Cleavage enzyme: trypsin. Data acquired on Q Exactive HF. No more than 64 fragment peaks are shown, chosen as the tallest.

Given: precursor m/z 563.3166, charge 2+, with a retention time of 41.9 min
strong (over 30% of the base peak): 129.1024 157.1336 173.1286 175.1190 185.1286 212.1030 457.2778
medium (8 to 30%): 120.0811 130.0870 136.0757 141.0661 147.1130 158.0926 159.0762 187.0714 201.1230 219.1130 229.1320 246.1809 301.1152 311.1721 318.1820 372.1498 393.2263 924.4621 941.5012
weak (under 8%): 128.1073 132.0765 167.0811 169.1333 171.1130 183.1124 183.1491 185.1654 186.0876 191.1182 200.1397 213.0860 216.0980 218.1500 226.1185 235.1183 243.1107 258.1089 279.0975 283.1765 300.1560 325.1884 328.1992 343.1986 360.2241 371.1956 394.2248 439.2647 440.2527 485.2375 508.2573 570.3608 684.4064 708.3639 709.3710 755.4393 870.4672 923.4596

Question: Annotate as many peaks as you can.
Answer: y1 (147.1130); y2 (246.1809); y3 (360.2241); y4 (457.2778); y5 (570.3608); y6 (684.4064); y7 (755.4393); y8 (870.4672); y9 (941.5012); b2 (185.1286); b4 (371.1956); y1-H2O (129.1024); y1-NH3 (130.0870); y3-NH3 (343.1986); y4-H2O (439.2647); y4-NH3 (440.2527); a2 (157.1336); internal-AN-CO (158.0926); internal-AD-CO (159.0762); internal-AN (186.0876); internal-AD (187.0714); internal-PN (212.1030); internal-ADA (258.1089); internal-LAD (300.1560); internal-DAN (301.1152); internal-PNV (311.1721); internal-NIP (325.1884); internal-ADAN (372.1498)

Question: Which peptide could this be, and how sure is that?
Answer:
  ALADANIPNVK [99%]

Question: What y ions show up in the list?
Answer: y1, y2, y3, y4, y5, y6, y7, y8 and y9.